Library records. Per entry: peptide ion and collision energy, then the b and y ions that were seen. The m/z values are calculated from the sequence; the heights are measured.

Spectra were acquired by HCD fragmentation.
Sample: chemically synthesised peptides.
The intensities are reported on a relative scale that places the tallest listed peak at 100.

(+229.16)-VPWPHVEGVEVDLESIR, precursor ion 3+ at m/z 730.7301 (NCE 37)
175.119(11) [y1]
288.203(2) [y2]
329.239(30) [b1]
375.235(9) [y3]
423.745(60) [b5++]
426.291(6) [b2]
473.279(10) [b6++]
504.278(3) [y4]
537.800(11) [b7++]
566.311(15) [b8++]
612.371(100) [b3]
615.845(5) [b9++]
617.362(30) [y5]
680.367(6) [b10++]
709.423(4) [b4]
729.901(1) [b11++]
732.389(8) [y6]
741.383(2) [y13++]
787.414(5) [b12++]
789.910(3) [y14++]
831.457(10) [y7]
846.482(5) [b5]
960.500(12) [y8]
1059.568(3) [y9]
1116.589(16) [y10]
1245.632(18) [y11]
1344.701(9) [y12]
1481.759(2) [y13]

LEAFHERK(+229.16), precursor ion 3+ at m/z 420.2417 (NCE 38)
243.134(15) [b2]
266.692(9) [y2++]
331.213(4) [y3++]
376.276(17) [y1]
399.743(16) [y4++]
473.277(16) [y5++]
508.796(100) [y6++]
573.317(77) [y7++]

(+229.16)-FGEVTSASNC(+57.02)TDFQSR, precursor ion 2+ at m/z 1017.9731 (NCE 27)
175.119(29) [y1]
377.239(29) [b1]
537.278(100) [y4]
563.303(43) [b3]
662.371(29) [b4]
763.419(29) [b5]
921.488(14) [b7]
1008.520(29) [b8]
1272.527(14) [y11]
1373.575(14) [y12]
1498.668(29) [b12]

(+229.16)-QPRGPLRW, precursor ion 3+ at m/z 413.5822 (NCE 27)
205.097(16) [y1]
286.171(19) [y4++]
306.195(67) [b3++]
314.682(9) [y5++]
334.706(43) [b4++]
358.229(100) [b1]
361.198(9) [y2]
383.232(7) [b5++]
439.774(77) [b6++]
441.259(26) [y7++]
455.282(8) [b2]
571.335(37) [y4]
628.357(93) [y5]

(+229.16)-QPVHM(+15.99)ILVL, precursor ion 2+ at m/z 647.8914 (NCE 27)
231.170(2) [y2]
346.208(7) [b4++]
358.229(3) [b1]
419.726(45) [b5++]
476.268(74) [b6++]
532.810(100) [b7++]
554.350(4) [b3]
582.344(50) [b8++]
691.409(5) [b4]
838.444(1) [b5]

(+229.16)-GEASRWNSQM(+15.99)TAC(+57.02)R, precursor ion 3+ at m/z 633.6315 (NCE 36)
175.119(100) [y1]
287.192(9) [b1]
335.150(16) [y2]
365.706(70) [b5++]
406.187(91) [y3]
416.234(44) [b2]
458.746(5) [b6++]
487.271(37) [b3]
507.234(60) [y4]
515.767(21) [b7++]
559.283(23) [b8++]
574.303(30) [b4]
623.312(77) [b9++]
654.270(19) [y5]
696.830(19) [b10++]
730.405(5) [b5]
747.354(28) [b11++]
782.872(14) [b12++]
806.851(5) [y13++]
862.888(21) [b13++]
869.360(16) [y7]
983.403(9) [y8]
1169.483(9) [y9]
1245.617(5) [b9]